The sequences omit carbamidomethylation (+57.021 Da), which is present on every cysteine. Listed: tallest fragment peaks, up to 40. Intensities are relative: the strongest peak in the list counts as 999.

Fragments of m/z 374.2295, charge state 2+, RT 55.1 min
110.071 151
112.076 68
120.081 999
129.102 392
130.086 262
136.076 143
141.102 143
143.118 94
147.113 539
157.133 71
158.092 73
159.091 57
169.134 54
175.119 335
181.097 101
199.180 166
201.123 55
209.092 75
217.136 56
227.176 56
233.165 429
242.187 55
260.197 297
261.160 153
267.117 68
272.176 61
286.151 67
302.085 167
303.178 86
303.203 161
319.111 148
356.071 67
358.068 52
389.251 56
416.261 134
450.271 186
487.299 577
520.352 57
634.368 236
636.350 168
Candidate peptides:
  LFALGAR: 0.99
PTMs: none; Chemical formula: C35H58N10O8; Precursor mass error: +0.7 ppm; Measured neutral mass: 746.444 Da; Specificity: one end was not made by the enzyme; Order not fixed by the main ion series: G5-A6
Annotation:
mz,ion
120.081,imm(F)
158.092,y1-NH3
175.119,y1
233.165,a2
261.160,b2
286.151,y3-NH3
303.178,y3
416.261,y4
487.299,y5
634.368,y6

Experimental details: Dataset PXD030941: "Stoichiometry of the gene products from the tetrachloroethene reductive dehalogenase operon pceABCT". The biological material was derived from Dehalobacter restrictus. The digesting enzyme was trypsin. The peptide ions were fragmented by HCD; the mass spectrometer was Orbitrap Exploris 480.